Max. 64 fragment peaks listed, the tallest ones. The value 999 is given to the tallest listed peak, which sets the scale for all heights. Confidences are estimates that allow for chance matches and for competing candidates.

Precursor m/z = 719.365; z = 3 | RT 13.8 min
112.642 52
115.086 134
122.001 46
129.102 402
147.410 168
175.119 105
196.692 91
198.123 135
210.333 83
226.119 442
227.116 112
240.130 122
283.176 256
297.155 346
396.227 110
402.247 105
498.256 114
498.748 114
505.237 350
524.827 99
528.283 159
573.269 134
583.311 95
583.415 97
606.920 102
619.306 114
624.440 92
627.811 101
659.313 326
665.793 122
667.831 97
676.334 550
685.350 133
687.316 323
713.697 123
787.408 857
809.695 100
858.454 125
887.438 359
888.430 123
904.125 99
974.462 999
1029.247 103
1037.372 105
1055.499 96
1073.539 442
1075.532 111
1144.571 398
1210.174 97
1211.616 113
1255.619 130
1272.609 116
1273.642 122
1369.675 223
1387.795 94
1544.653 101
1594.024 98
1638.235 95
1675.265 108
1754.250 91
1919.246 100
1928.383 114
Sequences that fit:
#1 SRSSSPGKPQAVSSLNSSHSR (confidence 99%)
Formula: C86H146N32O33 | Theoretical neutral mass: 2155.0730 Da | Backbone bonds with an ion: 11 of 20 | Measured neutral mass: 2155.073 Da | Order taken from the database: S1-S5, P6-G7, S14-L15, S17-S20
Peaks accounted for:
| m/z | ion |
|---|---|
| 175.119 | y1 |
| 573.269 | y5 |
| 687.316 | y6 |
| 887.438 | y8 |
| 974.462 | y9 |
| 1073.539 | y10 |
| 1144.571 | y11 |
| 1272.609 | y12 |
| 1369.675 | y13 |
| 685.350 | y13++ |
| 505.237 | b5 |
| 659.313 | b7 |
| 787.408 | b8 |
| 1255.619 | y12-NH3 |
| 627.811 | y12-H2O++ |
| 676.334 | y13-H2O++ |
| 227.116 | b2-NH3 |
| 498.256 | b10-NH3++ |
| 583.311 | b12-NH3++ |
| 713.697 | precursor-NH3+++ |
| 198.123 | int. PQ-CO |
| 226.119 | int. PQ |
| 283.176 | int. PGK |
| 297.155 | int. PQA |
| 396.227 | int. PQAV |

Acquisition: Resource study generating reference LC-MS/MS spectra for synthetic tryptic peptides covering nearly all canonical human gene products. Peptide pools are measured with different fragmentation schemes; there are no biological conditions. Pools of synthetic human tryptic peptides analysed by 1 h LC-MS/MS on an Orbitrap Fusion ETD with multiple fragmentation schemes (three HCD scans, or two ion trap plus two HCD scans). Sample conditions: run type: standard. Spectra were acquired by HCD fragmentation. Material: synthetic peptides.